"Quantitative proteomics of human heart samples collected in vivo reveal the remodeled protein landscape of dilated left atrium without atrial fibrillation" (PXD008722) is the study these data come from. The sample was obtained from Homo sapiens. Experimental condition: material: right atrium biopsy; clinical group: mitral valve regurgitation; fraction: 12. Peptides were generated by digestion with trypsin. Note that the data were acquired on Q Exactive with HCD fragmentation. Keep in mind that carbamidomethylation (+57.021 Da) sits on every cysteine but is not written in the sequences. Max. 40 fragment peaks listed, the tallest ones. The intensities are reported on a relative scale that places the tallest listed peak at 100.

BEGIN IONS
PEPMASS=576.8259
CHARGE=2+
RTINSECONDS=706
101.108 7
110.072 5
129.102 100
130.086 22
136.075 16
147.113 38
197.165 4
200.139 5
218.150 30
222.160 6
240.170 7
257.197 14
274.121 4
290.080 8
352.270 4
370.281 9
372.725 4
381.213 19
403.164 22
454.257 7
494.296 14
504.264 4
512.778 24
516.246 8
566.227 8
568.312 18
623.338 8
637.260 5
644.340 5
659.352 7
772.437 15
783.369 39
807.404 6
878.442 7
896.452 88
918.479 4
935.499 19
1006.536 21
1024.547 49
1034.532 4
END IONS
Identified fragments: 129.10 [y1-H2O]; 896.45 [y7]; 1024.55 [y8]; 783.37 [y6]; 147.11 [y1]; 218.15 [y2]; 512.78 [y8++]; 403.16 [int ICE]; 130.09 [y1-NH3]; 1006.54 [b8]; 935.50 [b7]; 381.21 [y3]; 568.31 [prec-NH3++]; 136.08 [immonium Y]; 772.44 [b6]; 257.20 [b2]; 494.30 [y4]; 370.28 [b3]; 516.25 [int ICEL]; 566.23 [int CELY]; 623.34 [y5]; 290.08 [int CE]; 101.11 [a1]; 240.17 [b2-NH3]; 878.44 [y7-H2O]; 659.35 [b5]; 200.14 [y2-H2O]; 352.27 [b3-H2O]; 504.26 [y8-NH3++]; 918.48 [b7-NH3]; 274.12 [int IC]
Candidates, best first:
#1 KKICELYAK (low)
#2 KKLCELYAK (low)
Observed mass: 1151.637 Da